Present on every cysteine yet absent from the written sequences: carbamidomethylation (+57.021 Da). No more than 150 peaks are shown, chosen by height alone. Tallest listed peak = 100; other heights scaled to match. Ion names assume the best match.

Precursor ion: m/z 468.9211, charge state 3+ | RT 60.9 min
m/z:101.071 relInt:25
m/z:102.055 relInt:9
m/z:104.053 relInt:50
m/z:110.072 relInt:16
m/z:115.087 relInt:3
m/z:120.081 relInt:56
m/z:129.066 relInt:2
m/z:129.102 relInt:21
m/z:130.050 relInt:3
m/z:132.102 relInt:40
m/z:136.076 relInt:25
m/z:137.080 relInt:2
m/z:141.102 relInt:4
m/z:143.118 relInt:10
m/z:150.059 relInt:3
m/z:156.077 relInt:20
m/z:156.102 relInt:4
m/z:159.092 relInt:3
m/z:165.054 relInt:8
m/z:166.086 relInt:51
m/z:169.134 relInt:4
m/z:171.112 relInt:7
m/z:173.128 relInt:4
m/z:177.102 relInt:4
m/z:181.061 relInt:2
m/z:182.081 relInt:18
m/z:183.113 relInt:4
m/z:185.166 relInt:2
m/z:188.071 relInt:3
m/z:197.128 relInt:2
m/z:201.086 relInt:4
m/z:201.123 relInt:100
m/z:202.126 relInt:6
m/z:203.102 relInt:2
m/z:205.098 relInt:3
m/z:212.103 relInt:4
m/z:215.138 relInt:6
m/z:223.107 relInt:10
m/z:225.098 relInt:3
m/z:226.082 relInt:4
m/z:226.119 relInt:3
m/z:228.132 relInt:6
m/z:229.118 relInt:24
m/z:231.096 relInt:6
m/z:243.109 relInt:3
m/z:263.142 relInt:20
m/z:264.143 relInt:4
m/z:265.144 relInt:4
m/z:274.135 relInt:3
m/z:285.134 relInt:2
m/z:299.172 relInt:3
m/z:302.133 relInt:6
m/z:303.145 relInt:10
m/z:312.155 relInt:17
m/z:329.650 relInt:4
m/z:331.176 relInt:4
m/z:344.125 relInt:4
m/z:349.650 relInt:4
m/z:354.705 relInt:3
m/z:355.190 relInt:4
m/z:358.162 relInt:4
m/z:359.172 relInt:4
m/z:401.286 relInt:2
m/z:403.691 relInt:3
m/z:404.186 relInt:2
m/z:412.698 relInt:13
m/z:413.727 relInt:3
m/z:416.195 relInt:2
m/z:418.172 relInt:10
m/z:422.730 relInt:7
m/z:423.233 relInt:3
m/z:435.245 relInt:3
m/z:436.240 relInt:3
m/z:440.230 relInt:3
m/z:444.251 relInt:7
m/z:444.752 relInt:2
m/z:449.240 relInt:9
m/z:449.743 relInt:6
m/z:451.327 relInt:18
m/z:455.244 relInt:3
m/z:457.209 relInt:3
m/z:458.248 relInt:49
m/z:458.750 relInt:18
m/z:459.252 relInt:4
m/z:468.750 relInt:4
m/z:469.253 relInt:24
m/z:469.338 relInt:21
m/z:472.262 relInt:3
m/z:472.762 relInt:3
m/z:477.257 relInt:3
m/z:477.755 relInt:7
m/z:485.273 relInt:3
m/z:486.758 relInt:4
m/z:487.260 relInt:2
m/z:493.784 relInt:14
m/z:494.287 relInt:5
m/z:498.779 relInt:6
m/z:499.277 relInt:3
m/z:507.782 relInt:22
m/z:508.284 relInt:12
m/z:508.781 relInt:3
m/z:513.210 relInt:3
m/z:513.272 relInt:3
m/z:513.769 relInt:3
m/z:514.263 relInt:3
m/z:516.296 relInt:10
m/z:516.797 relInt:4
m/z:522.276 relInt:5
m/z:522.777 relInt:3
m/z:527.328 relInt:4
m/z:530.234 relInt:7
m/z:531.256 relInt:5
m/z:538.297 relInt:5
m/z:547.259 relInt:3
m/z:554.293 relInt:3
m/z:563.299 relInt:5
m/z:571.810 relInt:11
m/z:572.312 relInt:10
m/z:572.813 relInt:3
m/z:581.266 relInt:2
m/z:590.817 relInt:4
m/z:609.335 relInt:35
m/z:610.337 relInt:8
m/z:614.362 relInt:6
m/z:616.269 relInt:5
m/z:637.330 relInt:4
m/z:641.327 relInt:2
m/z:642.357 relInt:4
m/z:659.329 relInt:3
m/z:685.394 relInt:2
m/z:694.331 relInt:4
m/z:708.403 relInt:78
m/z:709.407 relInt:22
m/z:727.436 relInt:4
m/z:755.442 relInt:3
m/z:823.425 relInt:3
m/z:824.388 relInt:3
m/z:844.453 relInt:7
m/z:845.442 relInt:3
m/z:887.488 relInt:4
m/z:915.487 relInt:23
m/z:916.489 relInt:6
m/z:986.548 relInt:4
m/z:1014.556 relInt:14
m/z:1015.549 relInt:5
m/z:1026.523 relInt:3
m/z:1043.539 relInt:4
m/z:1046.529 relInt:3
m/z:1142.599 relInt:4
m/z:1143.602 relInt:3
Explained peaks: 132.102 = y1 +L; 263.142 = y2 +M; 614.362 = b5; 844.453 = b7 +TE; 422.730 = b7^2; 915.487 = b8 +A; 458.248 = b8^2; 1014.556 = b9 +V; 507.782 = b9^2; 571.810 = b10^2 +Q; 637.330 = b11^2 +M; 299.172 = b5-NH3^2; 413.727 = b7-H2O^2; 449.240 = b8-H2O^2; 498.779 = b9-H2O^2; 563.299 = b10-NH3^2; 887.488 = a8; 302.133 = internal-TEA; 359.172 = internal-VQM; 101.071 = immonium Q; 102.055 = immonium E; 104.053 = immonium M; 264.143 = y2 iso1; 423.233 = b7^2 iso1; 449.743 = b8-H2O^2 iso1; 458.750 = b8^2 iso1; 459.252 = b8^2 iso2; 499.277 = b9-H2O^2 iso1; 508.284 = b9^2 iso1; 508.781 = b9^2 iso2; 572.312 = b10^2 iso1; 572.813 = b10^2 iso2; 916.489 = b8 iso1
Plausible peptides:
1. KRTVETEAVQML [99%]
Precursor mass error: -2.0 ppm | Intensity explained: 29% | Bond coverage: 6 of 11 | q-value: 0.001 | Neutral mass: 1403.741 Da

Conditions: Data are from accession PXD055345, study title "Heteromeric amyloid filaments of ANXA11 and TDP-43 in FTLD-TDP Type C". Material from Homo sapiens was analysed. Conditions of this sample: material: prefrontal cortex, sarkosyl-insoluble filament extract; clinical group: FTLD-TDP type C; extract: sarkosyl-insoluble, chymotrypsin digest; fraction: 2. Cleavage enzyme: chymotrypsin. Fragmentation by HCD; spectra measured on Q Exactive Plus.